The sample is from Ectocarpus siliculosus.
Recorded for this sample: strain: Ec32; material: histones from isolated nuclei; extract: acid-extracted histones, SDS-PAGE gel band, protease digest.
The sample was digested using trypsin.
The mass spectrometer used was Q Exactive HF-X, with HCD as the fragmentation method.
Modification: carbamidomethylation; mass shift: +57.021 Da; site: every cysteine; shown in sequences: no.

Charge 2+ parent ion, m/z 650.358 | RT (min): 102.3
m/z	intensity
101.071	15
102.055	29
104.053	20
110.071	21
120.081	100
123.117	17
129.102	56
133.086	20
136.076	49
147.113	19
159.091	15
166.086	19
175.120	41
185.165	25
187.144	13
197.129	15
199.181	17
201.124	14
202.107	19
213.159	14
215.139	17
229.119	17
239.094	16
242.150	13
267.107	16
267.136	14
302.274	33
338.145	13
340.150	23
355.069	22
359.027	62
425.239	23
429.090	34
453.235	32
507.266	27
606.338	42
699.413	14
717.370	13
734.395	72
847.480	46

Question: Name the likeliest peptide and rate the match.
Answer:
- [Gln->pyro-Glu]-QLDLLQVNAFR: 99%

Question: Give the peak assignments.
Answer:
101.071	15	Imm-Q
102.055	29	unknown
104.053	20	unknown
110.071	21	unknown
120.081	100	Imm-F
123.117	17	unknown
129.102	56	unknown
133.086	20	unknown
136.076	49	unknown
147.113	19	unknown
159.091	15	unknown
166.086	19	unknown
175.120	41	y1
185.165	25	unknown
187.144	13	unknown
197.129	15	a2
199.181	17	unknown
201.124	14	unknown
202.107	19	unknown
213.159	14	unknown
215.139	17	unknown
229.119	17	unknown
239.094	16	unknown
242.150	13	unknown
267.107	16	unknown
267.136	14	unknown
302.274	33	unknown
338.145	13	unknown
340.150	23	b3
355.069	22	unknown
359.027	62	unknown
425.239	23	a4
429.090	34	unknown
453.235	32	b4
507.266	27	y4
606.338	42	y5
699.413	14	unknown
717.370	13	y6-NH3
734.395	72	y6
847.480	46	y7